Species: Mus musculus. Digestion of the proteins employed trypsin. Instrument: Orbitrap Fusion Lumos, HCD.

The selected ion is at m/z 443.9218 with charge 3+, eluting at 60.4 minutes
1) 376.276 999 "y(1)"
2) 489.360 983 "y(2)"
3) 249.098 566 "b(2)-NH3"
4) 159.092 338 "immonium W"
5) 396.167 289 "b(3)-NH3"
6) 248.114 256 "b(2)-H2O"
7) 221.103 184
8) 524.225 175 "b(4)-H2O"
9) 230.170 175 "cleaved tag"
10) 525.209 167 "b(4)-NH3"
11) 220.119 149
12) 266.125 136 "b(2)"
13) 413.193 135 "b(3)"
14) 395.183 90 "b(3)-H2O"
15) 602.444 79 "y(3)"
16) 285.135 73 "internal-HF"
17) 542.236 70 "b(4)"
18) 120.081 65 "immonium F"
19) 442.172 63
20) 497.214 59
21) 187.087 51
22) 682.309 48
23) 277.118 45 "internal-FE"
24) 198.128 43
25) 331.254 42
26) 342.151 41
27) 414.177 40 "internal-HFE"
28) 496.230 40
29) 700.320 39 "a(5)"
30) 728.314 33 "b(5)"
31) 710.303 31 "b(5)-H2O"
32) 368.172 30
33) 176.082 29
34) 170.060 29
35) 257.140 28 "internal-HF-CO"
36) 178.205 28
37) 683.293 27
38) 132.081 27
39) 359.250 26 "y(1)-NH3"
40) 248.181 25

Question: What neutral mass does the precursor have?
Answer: Computed: 1328.744 Da. Method: (m/z − 1.00728) × 3.

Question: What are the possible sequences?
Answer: QHFEWLLK[TMT6plex], 0.99

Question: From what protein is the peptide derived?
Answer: Prolyl endopeptidase (Prep, Q9QUR6), residues 606 to 613.

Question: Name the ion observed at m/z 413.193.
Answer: m/z 413.193 is labelled b(3), which refers to the first 3 residues (QHF), charge 1+.

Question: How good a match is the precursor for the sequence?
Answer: Against the calculated m/z of 443.9221, the error is -0.6 ppm.

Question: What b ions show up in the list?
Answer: b2, b3, b4 and b5.